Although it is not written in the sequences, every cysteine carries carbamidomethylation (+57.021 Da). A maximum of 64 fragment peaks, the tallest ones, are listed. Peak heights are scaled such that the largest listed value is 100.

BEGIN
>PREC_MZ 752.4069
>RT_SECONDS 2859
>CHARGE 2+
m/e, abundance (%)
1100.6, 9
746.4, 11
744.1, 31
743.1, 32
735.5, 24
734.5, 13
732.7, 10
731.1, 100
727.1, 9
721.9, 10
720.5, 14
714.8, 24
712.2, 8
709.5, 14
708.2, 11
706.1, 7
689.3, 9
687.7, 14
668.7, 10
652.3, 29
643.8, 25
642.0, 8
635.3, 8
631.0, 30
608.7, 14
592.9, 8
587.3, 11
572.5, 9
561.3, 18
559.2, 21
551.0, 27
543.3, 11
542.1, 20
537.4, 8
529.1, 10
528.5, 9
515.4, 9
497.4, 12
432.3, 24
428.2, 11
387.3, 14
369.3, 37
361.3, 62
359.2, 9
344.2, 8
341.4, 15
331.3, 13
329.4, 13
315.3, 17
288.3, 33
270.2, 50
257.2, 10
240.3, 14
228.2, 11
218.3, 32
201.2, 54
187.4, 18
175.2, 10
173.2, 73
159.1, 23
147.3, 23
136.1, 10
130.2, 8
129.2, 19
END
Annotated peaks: 147.3: y1, 218.3: y2, 331.3: y3, 432.3: y4, 561.3: y5, 732.7: y6, 201.2: b2, 288.3: b3, 387.3: b4, 515.4: b5, 129.2: y1-H2O, 543.3: y5-H2O, 1100.6: y9-NH3, 270.2: b3-H2O, 369.3: b4-H2O, 497.4: b5-H2O, 173.2: a2, 359.2: a4, 743.1: parent-H2O++
Candidate: SISVQQEK(carb)ETIAK - 0.85
Calculated monoisotopic mass: 1502.7940 Da; Precursor mass error: +3.5 ppm; Intensity explained: 38%; Cleavages seen: 10 of 12; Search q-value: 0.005; Protein match: ATP synthase peripheral stalk subunit b, mitochondrial (Atp5pb, Q9CQQ7); Position in protein: 226-238; Protein's organism: Mus musculus; Neutral mass: 1502.799 Da; Order not fixed by the main ion series: S1-I2, Q6-E7

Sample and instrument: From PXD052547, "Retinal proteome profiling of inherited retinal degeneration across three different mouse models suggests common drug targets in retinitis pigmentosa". Taxon: Mus musculus. Cleavage enzyme: trypsin. Setup: Orbitrap Fusion Lumos, HCD. The fragment scans are low resolution (about ±0.5 m/z).